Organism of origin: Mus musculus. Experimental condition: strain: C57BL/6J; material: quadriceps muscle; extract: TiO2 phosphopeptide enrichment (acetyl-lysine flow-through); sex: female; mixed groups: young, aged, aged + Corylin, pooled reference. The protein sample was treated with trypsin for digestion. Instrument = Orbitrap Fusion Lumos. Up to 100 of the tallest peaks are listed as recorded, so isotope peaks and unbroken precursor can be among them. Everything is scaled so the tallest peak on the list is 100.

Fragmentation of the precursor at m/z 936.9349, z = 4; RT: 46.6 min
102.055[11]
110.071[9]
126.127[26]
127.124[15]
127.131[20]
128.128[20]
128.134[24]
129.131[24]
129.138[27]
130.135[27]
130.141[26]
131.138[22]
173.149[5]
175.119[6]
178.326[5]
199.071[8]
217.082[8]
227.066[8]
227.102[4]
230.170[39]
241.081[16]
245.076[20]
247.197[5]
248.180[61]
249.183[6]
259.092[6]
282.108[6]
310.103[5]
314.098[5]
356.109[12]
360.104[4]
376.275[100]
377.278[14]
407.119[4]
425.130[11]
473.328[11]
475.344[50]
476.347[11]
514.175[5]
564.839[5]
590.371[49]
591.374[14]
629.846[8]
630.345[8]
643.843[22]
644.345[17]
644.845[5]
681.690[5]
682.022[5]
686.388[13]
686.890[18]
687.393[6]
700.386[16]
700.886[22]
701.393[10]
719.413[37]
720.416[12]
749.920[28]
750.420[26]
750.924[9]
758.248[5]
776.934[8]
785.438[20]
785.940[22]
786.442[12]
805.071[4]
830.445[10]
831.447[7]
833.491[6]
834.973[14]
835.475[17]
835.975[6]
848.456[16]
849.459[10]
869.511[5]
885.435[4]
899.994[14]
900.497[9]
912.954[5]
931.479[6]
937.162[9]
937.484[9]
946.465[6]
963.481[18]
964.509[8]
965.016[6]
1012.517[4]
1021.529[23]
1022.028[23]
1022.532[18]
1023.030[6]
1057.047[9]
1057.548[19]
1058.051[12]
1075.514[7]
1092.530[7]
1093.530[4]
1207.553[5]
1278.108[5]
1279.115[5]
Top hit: [TMT6plex]-GSGPVHISGQHLVAVEEDAES[Phospho]EDEDEEDVK[TMT6plex] - 0.99
PTMs: a TMT 6/10/11-plex tag on the N-terminus, phosphorylation on S21 and a TMT 6/10/11-plex tag on K30 | Elemental formula: C148[13C]8H245N38[15N]2O64P | Calculated monoisotopic mass: 3743.7093 Da | Mass error: +0.3 ppm | Share of listed intensity explained: 76% | Bonds covered: 15 of 29 | Protein match: Nucleophosmin (Npm1, Q61937) | Residues: 105-134 | Organism: Mus musculus | Neutral mass: 3743.710 Da | Specificity: one end was not made by the enzyme
Peak labels:
- E immonium, 102.055
- H immonium, 110.071
- reporter ion, 126.127
- reporter ion, 127.124
- reporter ion, 127.131
- reporter ion, 128.128
- reporter ion, 128.134
- reporter ion, 129.131
- reporter ion, 129.138
- reporter ion, 130.135
- reporter ion, 130.141
- reporter ion, 131.138
- int(ED-CO), 217.082
- int(ED-H2O), 227.066
- whole tag, 230.170
- int(EE-H2O), 241.081
- int(ED), 245.076
- int(EE), 259.092
- int(DED), 360.104
- y1, 376.275
- y1 isotope, 377.278
- y2, 475.344
- y2 isotope, 476.347
- y3, 590.371
- y3 isotope, 591.374
- b11^2, 643.843
- b11^2 isotope, 644.345
- b11^2 2nd isotope, 644.845
- b12^2, 700.386
- b12^2 isotope, 700.886
- b12^2 2nd isotope, 701.393
- y4, 719.413
- y4 isotope, 720.416
- b13^2, 749.920
- b13^2 isotope, 750.420
- b13^2 2nd isotope, 750.924
- b14^2, 785.438
- b14^2 isotope, 785.940
- b14^2 2nd isotope, 786.442
- y5-H2O, 830.445
- y5-H2O isotope, 831.447
- b15^2, 834.973
- b15^2 isotope, 835.475
- b15^2 2nd isotope, 835.975
- y5, 848.456
- y5 isotope, 849.459
- y6, 963.481
- b18-H2O^2, 1012.517
- b18^2, 1021.529
- b18^2 isotope, 1022.028
- b18^2 2nd isotope, 1022.532
- b18^2 3rd isotope, 1023.030
- b19^2, 1057.047
- b19^2 isotope, 1057.548
- b19^2 2nd isotope, 1058.051
- y7, 1092.530
- y7 isotope, 1093.530
- y8, 1207.553
- b23-H3PO4^2, 1278.108